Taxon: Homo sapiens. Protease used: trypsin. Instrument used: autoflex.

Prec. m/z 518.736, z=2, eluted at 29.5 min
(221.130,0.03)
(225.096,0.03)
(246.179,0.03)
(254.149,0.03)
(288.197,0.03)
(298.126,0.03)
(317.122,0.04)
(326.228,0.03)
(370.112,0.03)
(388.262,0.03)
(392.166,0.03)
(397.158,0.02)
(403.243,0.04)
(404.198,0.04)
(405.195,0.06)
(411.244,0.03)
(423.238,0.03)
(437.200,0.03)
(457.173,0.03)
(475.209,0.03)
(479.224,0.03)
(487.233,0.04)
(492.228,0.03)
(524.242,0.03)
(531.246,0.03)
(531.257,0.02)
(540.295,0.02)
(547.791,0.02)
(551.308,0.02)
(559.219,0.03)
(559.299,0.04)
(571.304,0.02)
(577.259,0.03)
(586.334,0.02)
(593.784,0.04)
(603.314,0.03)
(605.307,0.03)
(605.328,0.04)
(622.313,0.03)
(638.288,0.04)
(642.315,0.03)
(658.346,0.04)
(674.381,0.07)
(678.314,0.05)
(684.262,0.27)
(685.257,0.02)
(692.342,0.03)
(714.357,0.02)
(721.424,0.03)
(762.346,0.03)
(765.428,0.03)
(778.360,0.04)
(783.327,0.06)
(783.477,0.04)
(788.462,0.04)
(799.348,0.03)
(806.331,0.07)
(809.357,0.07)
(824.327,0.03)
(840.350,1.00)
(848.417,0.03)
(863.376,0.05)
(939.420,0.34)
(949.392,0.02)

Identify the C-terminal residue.
It is arginine (R).

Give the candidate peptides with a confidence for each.
PVGVC[Carbamidomethyl]SMMR (confidence 0.99)

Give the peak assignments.
437.200 (y3+ +MMR) | 684.262 (y5+ +C[Carbamidomethyl]S) | 783.327 (y6+ +V) | 392.166 (y6++) | 840.350 (y7+ +G) | 939.420 (y8+ +V) | 254.149 (b3+ +PVG)

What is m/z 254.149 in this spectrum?
m/z 254.149: b3+, the first 3 residues (PVG), charge 1+.

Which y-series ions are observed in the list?
y3, y5, y6, y7 and y8.

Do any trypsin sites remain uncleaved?
No, none.